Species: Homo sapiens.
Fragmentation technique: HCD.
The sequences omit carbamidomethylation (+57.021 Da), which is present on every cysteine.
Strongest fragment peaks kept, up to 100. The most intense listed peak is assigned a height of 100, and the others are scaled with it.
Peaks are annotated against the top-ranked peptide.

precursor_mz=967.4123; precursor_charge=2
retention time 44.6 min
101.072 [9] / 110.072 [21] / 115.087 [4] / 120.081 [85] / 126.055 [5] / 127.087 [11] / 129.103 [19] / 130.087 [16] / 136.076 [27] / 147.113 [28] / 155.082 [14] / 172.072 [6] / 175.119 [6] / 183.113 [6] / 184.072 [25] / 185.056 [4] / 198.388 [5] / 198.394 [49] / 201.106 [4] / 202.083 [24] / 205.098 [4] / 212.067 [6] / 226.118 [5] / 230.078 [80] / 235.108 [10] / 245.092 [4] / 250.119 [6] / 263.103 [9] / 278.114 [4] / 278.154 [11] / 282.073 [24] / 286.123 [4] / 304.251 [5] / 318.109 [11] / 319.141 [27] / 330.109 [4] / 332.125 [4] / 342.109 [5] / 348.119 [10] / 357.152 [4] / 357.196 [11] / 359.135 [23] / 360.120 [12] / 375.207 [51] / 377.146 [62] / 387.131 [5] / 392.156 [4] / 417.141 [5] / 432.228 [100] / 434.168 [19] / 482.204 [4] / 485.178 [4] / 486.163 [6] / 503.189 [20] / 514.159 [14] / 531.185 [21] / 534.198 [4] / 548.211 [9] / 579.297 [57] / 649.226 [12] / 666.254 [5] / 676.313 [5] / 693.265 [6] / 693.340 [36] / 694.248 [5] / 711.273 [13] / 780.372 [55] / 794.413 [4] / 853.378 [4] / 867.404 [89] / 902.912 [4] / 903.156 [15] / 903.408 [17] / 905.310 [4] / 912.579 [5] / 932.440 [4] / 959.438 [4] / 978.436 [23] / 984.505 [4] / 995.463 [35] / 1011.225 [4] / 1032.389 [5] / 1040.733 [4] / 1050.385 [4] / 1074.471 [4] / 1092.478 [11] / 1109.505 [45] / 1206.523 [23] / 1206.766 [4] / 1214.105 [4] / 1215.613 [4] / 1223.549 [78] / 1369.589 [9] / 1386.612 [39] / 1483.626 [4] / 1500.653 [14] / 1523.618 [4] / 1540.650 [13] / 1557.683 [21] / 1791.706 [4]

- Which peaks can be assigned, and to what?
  [(432.228, "y_4"), (867.404, "y_8"), (120.081, "imm F"), (230.078, "b_2"), (1223.549, "y_11"), (377.146, "b_3"), (579.297, "y_5"), (780.372, "y_7"), (375.207, "y_3"), (1109.505, "y_10"), (1386.612, "y_12"), (693.340, "y_6"), (995.463, "y_9"), (147.113, "y_1"), (319.141, "internal FGN"), (136.076, "imm Y"), (202.083, "a_2"), (359.135, "b_3-H2O"), (1206.523, "y_11-NH3"), (978.436, "y_9-NH3"), (1557.683, "y_14"), (531.185, "b_5-NH3"), (129.103, "y_1-H2O"), (434.168, "b_4"), (130.087, "y_1-NH3"), (1500.653, "y_13"), (155.082, "internal GP"), (1540.650, "y_14-NH3"), (711.273, "b_6"), (360.120, "b_3-NH3"), (1092.478, "y_10-NH3"), (357.196, "y_3-H2O"), (127.087, "internal GP-CO"), (278.154, "y_2"), (235.108, "internal DF-CO"), (263.103, "internal DF"), (548.211, "b_5"), (1369.589, "y_12-NH3"), (101.072, "imm Q"), (250.119, "internal NY-CO"), (693.265, "b_6-H2O"), (212.067, "b_2-H2O"), (172.072, "internal GN"), (676.313, "y_6-NH3"), (417.141, "b_4-NH3"), (694.248, "b_6-NH3"), (278.114, "internal NY"), (1483.626, "y_13-NH3"), (357.152, "internal NNQ"), (286.123, "internal GPM"), (482.204, "internal FGNY"), (392.156, "internal NYN"), (1050.385, "b_9-NH3"), (205.098, "internal FG")]

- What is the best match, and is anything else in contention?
  NDFGNYNNQSSNFGPMK
Confidence: near certain

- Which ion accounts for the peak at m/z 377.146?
  m/z 377.146 is assigned as b_3, that is, the first 3 residues (NDF), charge 1+.

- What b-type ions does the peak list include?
  b2, b3, b4, b5 and b6.

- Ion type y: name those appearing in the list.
  y1, y2, y3, y4, y5, y6, y7, y8, y9, y10, y11, y12, y13 and y14.

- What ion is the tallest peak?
  Identity of m/z 432.228: y_4 - the last 4 residues (GPMK), charge 1+.